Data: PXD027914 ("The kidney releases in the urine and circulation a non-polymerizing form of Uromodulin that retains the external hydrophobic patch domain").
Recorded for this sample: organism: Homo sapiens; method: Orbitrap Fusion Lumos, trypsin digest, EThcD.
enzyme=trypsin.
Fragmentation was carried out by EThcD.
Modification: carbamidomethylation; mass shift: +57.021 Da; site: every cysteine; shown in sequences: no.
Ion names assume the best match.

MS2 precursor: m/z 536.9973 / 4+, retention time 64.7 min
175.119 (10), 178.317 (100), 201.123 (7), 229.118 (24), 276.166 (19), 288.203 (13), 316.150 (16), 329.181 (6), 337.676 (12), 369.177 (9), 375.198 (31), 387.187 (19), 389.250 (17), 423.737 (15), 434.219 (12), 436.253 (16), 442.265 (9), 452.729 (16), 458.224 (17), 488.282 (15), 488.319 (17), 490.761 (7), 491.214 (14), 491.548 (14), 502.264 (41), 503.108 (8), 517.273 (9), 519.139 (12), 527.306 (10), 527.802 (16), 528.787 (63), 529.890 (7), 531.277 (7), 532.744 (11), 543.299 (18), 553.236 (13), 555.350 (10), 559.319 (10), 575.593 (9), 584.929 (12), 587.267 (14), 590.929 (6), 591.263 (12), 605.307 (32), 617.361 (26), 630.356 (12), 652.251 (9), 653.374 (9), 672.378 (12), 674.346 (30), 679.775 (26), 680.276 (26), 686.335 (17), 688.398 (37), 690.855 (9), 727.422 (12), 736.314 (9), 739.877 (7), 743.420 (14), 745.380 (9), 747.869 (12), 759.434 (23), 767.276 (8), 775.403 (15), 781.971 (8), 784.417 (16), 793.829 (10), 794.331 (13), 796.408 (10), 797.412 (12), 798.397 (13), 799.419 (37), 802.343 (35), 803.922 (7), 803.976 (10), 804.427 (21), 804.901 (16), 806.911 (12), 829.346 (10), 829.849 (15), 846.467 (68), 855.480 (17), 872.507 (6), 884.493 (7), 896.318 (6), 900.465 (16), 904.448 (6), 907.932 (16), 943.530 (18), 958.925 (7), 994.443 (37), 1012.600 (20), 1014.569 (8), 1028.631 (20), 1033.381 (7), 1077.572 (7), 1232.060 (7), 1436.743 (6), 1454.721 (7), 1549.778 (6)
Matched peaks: y1 at 175.119; y3 at 375.198; y4 at 488.282; y5 at 559.319; y6 at 674.346; y6^2 at 337.676; z5 at 543.299; z8 at 884.493; z13^2 at 747.869; b11^2 at 679.775; b12^2 at 736.314; b12^3 at 491.214; b13^2 at 793.829; b14^2 at 829.346; b14^3 at 553.236; b15^3 at 590.929; c5 at 652.251; c6 at 767.276; c7 at 896.318; c8 at 1033.381; c13^2 at 802.343; c16^2 at 958.925; c17^2 at 994.443; p-17^4 at 532.744; b12^3+i at 491.548; b15^3+i at 591.263; b11^2+i at 680.276; b13^2+i at 794.331; b14^2+i at 829.849
Match: SHCSYDEHTQLIDAIEAR 99%
Modified residues: only the fixed ones; Calculated mass: 2143.9593 Da; Mass error: +0.4 ppm; Backbone bonds with an ion: 12 of 17; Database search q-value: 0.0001
Another precursor seems to contribute: DLSAAEVITR, 2+, precursor 537.79. Ions: b2 at 229.118; y2 at 276.166; b3 at 316.150; b4 at 387.187; y3 at 389.250; b5 at 458.224; y4 at 488.319; b6 at 587.267; y5 at 617.361; b7 at 686.335; y6 at 688.398; y7 at 759.434; b8 at 799.419; y8 at 846.467; b9 at 900.465